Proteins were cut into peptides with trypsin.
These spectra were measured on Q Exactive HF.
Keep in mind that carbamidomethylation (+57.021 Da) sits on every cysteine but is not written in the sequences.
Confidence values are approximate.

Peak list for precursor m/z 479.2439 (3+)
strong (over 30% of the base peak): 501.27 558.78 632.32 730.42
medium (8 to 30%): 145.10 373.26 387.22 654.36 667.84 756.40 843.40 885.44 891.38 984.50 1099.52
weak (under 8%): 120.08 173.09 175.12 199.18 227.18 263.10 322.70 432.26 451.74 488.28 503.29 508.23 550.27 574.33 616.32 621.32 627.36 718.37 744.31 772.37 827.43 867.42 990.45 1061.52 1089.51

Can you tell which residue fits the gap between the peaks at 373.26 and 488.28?
The step is 115.02; aspartate (D) has residue mass 115.03 and matches it.

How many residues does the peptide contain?
The peptide is 12 residues long.

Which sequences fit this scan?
{"TAFDVEERDVVR": "99%"}

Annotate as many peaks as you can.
{"120.08": "F immonium", "145.10": "a2", "173.09": "b2", "175.12": "y1", "263.10": "internal FD", "322.70": "y5 2+", "373.26": "y3", "387.22": "y6 2+", "451.74": "y7 2+", "488.28": "y4", "501.27": "y8 2+", "550.27": "y9-NH3 2+", "558.78": "y9 2+", "627.36": "y5-NH3", "632.32": "y10 2+", "667.84": "y11 2+", "756.40": "y6-NH3", "885.44": "y7-NH3", "984.50": "y8-NH3"}
Likely interfering peptide: LLVGAAVGTR [z=2] - b2 227.18, y4 432.26, y5 503.29, y6 574.33, y8 730.42